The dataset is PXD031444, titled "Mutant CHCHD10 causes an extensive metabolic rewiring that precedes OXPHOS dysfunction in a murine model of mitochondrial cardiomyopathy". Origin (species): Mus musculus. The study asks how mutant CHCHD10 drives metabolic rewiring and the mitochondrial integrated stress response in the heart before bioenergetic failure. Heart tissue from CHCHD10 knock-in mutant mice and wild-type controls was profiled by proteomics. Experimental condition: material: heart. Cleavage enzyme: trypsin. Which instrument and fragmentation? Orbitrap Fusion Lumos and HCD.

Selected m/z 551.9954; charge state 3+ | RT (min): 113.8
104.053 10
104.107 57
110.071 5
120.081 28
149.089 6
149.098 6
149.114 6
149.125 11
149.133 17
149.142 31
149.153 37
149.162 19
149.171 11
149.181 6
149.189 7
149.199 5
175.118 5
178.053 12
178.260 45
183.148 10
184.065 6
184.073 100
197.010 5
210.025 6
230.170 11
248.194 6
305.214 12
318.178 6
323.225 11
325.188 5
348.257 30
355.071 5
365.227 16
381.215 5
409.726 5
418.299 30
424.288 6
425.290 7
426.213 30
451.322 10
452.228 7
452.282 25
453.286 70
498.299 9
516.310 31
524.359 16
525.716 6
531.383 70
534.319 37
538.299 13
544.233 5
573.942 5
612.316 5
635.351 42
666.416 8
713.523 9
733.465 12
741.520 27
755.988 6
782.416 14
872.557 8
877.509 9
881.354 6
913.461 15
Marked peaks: 175.118 is y(1) | 538.299 is y(4) | 635.351 is y(5) | 318.178 is y(5)^2+ | 782.416 is y(6) | 913.461 is y(7) | 418.299 is b(1) | 531.383 is b(2) | 741.520 is b(4) | 872.557 is b(5) | 713.523 is a(4) | 104.053 is imm M | 120.081 is imm F | 305.214 is whole tag
Proposed sequence: (tmtpro)-ILPIMFPSLYR, almost certain
Modified residues: a TMTpro tag on the N-terminus | Share of listed intensity explained: 26%